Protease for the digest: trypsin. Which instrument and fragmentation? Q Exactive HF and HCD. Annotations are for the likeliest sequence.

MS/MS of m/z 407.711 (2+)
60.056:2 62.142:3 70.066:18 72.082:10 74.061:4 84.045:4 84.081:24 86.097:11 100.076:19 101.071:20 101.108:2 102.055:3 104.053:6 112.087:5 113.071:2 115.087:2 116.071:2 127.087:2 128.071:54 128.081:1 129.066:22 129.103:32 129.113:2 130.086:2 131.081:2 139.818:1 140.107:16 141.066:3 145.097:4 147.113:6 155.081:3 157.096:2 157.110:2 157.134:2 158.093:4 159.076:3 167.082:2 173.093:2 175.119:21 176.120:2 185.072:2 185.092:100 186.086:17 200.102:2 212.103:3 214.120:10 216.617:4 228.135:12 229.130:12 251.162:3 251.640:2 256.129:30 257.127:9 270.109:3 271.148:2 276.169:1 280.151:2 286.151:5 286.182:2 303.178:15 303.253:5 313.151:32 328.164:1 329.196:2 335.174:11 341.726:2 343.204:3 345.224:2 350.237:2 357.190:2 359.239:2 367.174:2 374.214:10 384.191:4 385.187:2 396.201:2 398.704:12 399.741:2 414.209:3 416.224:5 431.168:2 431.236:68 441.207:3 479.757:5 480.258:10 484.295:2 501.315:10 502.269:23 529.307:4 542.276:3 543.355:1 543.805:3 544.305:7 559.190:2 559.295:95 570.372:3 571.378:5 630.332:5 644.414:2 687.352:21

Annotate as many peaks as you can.
175.119 is y1 +R, 303.178 is y2 +Q, 374.214 is y3 +A, 502.269 is y4 +Q, 251.640 is y4^2, 313.151 is b3 +QPS, 441.207 is b4 +Q, 157.110 is y1-18, 158.093 is y1-17, 286.151 is y2-17, 357.190 is y3-17, 335.174 is y6-17^2, 101.071 is a1, 398.704 is precursor-18^2, 70.066 is P immonium, 84.045 is Q-17 immonium, 112.087 is R-17 immonium, 129.113 is R immonium, 176.120 is y1 13C

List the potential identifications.
QPSQAQR (confidence 85%)

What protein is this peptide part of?
Tetratricopeptide repeat protein 19, mitochondrial (TTC19, Q6DKK2), residues 252 to 258.

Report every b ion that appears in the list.
b3 and b4.

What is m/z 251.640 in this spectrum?
Peak m/z 251.640 -> y4^2: the last 4 residues (QAQR), charge 2+.

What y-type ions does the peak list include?
y1, y2, y3 and y4.